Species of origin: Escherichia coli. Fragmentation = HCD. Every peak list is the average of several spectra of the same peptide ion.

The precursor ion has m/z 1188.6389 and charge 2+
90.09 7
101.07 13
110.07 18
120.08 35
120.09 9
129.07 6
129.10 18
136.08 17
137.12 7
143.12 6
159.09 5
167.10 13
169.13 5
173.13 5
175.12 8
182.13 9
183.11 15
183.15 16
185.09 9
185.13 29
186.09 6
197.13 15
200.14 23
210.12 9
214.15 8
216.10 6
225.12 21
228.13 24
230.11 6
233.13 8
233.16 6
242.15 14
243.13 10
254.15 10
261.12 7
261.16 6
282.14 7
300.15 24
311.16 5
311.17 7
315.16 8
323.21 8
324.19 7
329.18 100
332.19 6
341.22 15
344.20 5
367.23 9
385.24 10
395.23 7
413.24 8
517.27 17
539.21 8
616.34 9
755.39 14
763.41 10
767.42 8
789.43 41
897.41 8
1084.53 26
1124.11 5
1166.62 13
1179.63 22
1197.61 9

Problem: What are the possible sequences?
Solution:
  ELGLVATDTLR(+10.01)LPMTPITDSGR(+10.01) [near certain]

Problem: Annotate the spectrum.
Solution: 185.13 is y1 | 225.12 is b2-H2O | 242.15 is y2 | 243.13 is b2 | 282.14 is b3-H2O | 300.15 is b3 | 311.17 is y3-H2O | 329.18 is y3 | 341.22 is int(GLVA) | 385.24 is a4 | 395.23 is b4-H2O | 413.24 is b4 | 755.39 is y7 | 789.43 is y14 2+ | 1084.53 is y10 | 1124.11 is y21 2+ | 1197.61 is y11

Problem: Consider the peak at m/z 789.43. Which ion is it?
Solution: At m/z 789.43 the ion is y14 2+, which denotes the last 14 residues (TLRLPMTPITDSGR), charge 2+.

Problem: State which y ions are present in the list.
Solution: y1, y2, y3, y7, y10, y11, y14 and y21.